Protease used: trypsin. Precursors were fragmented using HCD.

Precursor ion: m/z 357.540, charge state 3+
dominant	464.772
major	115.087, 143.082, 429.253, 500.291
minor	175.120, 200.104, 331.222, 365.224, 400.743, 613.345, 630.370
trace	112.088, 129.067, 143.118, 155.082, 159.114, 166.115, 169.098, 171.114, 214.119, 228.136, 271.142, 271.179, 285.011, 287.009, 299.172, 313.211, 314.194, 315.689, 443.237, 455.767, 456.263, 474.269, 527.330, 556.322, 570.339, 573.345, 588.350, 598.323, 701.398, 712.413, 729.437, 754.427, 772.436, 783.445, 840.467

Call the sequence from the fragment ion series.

The precursor's neutral mass is 1069.598 Da, given m/z 357.540 and charge 3+.

Take water plus a proton (19.018) as the start and read the y series from the C-terminus:
y1 175.120: +156.102 = R
y2 331.222: +156.102 = R
y4 573.345: +242.123 = a gap, perhaps E + L/I, or K + N
y5 630.370: +57.025 = G
y6 729.437: +99.067 = V
Intact peptide (MH+) less the final y ion: 341.17 = residues left unassigned

b-ion ladder, read starting at the N-terminus, from a single proton (1.007):
b2 143.082: +142.075 = tentatively A + A
b3 214.119: +71.037 = A
b4 271.142: +57.023 = G

The complement of y 729.437 lies 71.03 from b 271.142: A

So far the sequence reads {142.075}AGAVG{242.123}RR, with masses in place of the unread parts.

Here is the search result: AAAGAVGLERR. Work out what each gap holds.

142.075 = AA (calculated 142.074)
242.123 = LE (calculated 242.127)
Peptide mass: 1069.599 Da (calculated).

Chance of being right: 99%
Peak annotations: y1 at 175.120 | y2 at 331.222 | y2 2+ at 166.115 | y4 at 573.345 | y5 at 630.370 | y5 2+ at 315.689 | y6 at 729.437 | y6 2+ at 365.224 | y7 2+ at 400.743 | y8 2+ at 429.253 | y9 2+ at 464.772 | y10 2+ at 500.291 | b2 at 143.082 | b3 at 214.119 | b4 at 271.142 | y2-H2O at 313.211 | y2-NH3 at 314.194 | y3-NH3 at 443.237 | y4-NH3 at 556.322 | y5-NH3 at 613.345 | y6-NH3 at 712.413 | y7-NH3 at 783.445 | y8-NH3 at 840.467 | y9-H2O 2+ at 455.767 | y9-NH3 2+ at 456.263 | a2 at 115.087 | int. AG at 129.067 | int. AV-CO at 143.118 | int. AV at 171.114 | int. AAG at 200.104 | int. GAV at 228.136 | int. AGAV at 299.172 | imm(R-NH3) at 112.088